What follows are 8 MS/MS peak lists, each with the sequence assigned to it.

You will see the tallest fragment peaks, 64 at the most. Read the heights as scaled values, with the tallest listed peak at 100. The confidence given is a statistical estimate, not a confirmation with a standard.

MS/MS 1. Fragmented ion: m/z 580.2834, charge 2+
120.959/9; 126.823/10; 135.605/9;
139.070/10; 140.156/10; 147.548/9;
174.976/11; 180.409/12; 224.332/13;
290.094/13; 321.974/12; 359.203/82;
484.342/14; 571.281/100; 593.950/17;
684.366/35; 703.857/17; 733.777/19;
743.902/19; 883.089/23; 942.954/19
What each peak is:
- y3 +PSR, 359.203
- y5 +PD, 571.281
- y6 +L, 684.366
- b3 +SDS, 290.094
Proposed peptides:
1. SDSSVLPDPSR (prob. 90%)

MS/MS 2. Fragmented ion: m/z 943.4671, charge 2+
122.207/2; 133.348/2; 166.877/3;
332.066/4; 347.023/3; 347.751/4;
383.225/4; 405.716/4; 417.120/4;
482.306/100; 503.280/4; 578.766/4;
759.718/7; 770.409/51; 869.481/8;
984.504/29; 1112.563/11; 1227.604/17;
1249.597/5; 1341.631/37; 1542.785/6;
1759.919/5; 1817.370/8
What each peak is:
- y4, 482.306
- y7 +SSN, 770.409
- y8 +V, 869.481
- y9 +D, 984.504
- y10 +Q, 1112.563
- y12 +DN, 1341.631
Proposed peptides:
1. VSTGSIDNQDVSSNPPLR (prob. 90%)

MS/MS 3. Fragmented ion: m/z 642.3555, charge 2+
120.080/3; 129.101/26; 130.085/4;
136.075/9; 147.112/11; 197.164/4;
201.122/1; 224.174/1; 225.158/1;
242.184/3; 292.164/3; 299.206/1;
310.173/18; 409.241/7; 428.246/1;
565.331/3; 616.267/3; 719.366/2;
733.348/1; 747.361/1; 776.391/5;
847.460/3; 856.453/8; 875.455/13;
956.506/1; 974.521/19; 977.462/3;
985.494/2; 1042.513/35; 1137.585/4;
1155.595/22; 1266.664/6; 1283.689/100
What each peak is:
- y1 +K, 147.112
- y2 +Y, 310.173
- y3 +V, 409.241
- y5 +GV, 565.331
- y8 +GSF, 856.453
- y9 +E, 985.494
- y10 +G, 1042.513
- y11 +L, 1155.595
- b2 +KL, 242.184
- b3 +G, 299.206
- b4 +E, 428.246
- b7 +GSF, 719.366
- b8 +G, 776.391
- b9 +V, 875.455
- b10 +V, 974.521
- b11 +Y, 1137.585
- y1-H2O, 129.101
- y1-NH3, 130.085
- y2-H2O, 292.164
- b2-H2O, 224.174
- b2-NH3, 225.158
- b10-H2O, 956.506
- a9, 847.460
- precursor, 1283.689
- F immonium, 120.080
- Y immonium, 136.075
Proposed peptides:
1. KLGEGSFGVVYK (prob. 99%)

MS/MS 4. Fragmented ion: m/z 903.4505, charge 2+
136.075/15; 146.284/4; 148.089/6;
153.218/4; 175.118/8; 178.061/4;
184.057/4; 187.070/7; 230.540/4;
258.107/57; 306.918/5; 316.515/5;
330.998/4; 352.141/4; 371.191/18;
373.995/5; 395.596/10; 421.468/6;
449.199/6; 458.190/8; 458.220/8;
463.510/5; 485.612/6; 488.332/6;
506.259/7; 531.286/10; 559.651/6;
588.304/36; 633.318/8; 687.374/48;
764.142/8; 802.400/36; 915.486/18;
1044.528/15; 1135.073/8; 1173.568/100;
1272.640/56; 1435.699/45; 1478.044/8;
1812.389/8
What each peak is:
- y1 +R, 175.118
- y5, 531.286
- y6 +G, 588.304
- y7 +V, 687.374
- y8 +D, 802.400
- y9 +I, 915.486
- y10 +E, 1044.528
- y11 +E, 1173.568
- y12 +V, 1272.640
- y13 +Y, 1435.699
- b2 +AD, 187.070
- b3 +A, 258.107
- b4 +L, 371.191
- b6 +YV, 633.318
- Y immonium, 136.075
Proposed peptides:
1. ADALYVEEIDVGGGEIR (prob. 99%)

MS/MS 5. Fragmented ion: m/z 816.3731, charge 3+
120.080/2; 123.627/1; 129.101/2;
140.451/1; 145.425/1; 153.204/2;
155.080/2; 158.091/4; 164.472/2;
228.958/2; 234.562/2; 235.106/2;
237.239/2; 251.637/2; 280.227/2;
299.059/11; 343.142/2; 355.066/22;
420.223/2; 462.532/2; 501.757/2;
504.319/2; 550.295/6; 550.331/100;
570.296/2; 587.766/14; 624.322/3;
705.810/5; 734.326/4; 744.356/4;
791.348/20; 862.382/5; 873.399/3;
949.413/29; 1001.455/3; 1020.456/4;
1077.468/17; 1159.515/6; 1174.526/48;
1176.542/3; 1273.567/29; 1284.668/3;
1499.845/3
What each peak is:
- y7, 734.326
- y8 +G, 791.348
- y9 +A, 862.382
- y10 +S, 949.413
- y11 +A, 1020.456
- y12 +G, 1077.468
- y13 +P, 1174.526
- y13^2, 587.766
- b12, 1001.455
- b14 +GT, 1159.515
- b15 +N, 1273.567
- y1-H2O, 129.101
- b17-NH3^2, 705.810
- a2, 158.091
- PG internal, 155.080
Proposed peptides:
1. NAGGSKPSSGSAGTNPGASAGGNGETEK (prob. 90%)

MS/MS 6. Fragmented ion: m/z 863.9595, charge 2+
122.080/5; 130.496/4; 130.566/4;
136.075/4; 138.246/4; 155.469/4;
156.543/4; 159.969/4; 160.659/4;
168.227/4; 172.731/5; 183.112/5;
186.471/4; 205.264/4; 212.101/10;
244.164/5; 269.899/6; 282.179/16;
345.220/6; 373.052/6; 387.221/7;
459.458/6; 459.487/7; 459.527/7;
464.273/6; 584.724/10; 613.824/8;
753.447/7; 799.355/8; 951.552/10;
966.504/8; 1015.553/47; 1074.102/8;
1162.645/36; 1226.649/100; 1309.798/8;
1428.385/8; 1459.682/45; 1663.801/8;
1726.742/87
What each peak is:
- y3 +GIR, 345.220
- y9, 1015.553
- y11 +PN, 1226.649
- y11^2, 613.824
- b4, 387.221
- y9-CH4SO, 951.552
- y11-CH4SO, 1162.645
- b2-H2O, 183.112
- b3-H2O, 282.179
Proposed peptides:
1. ISVSNPNPDIVM(+15.99)VGIR (prob. 90%)

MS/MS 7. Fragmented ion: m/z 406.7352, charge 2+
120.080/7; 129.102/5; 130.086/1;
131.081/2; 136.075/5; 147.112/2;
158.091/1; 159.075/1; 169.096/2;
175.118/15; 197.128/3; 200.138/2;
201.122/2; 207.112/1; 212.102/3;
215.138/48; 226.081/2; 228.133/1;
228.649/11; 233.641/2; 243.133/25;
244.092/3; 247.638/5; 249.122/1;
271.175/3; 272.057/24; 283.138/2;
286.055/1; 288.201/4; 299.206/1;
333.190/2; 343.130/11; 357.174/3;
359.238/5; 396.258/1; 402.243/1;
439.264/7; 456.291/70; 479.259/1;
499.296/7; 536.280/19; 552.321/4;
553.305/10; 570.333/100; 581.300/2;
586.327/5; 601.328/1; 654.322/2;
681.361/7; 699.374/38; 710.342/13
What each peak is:
- y1 +R, 175.118
- y2 +L, 288.201
- y3 +A, 359.238
- y4 +P, 456.291
- y4^2, 228.649
- y5 +N, 570.333
- y6 +E, 699.374
- b2 +LE, 243.133
- b3 +N, 357.174
- y1-NH3, 158.091
- y2-NH3, 271.175
- y4-NH3, 439.264
- y5-NH3, 553.305
- y6-H2O, 681.361
- a2, 215.138
- PA internal, 169.096
- NP internal, 212.102
- EN-H2O internal, 226.081
- EN internal, 244.092
- NPA internal, 283.138
Proposed peptides:
1. LENPALR (prob. 99%)

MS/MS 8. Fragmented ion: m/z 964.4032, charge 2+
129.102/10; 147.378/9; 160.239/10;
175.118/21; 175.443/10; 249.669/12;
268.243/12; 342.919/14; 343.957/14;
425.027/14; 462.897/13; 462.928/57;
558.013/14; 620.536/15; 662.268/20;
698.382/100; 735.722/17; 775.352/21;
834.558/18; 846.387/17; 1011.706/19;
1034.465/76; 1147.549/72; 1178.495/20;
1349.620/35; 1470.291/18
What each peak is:
- y1 +R, 175.118
- y5, 662.268
- y6 +L, 775.352
- y7 +A, 846.387
- y9 +ST, 1034.465
- y10 +L, 1147.549
Proposed peptides:
1. DSMNMSDLSTALNEEDR (prob. 90%)

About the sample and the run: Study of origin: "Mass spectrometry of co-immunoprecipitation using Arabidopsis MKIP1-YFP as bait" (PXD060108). This sample is of Arabidopsis thaliana origin. For digestion, trypsin was used. MS used: Q Exactive. Charge deconvolution was applied to those fragments whose charge was readable.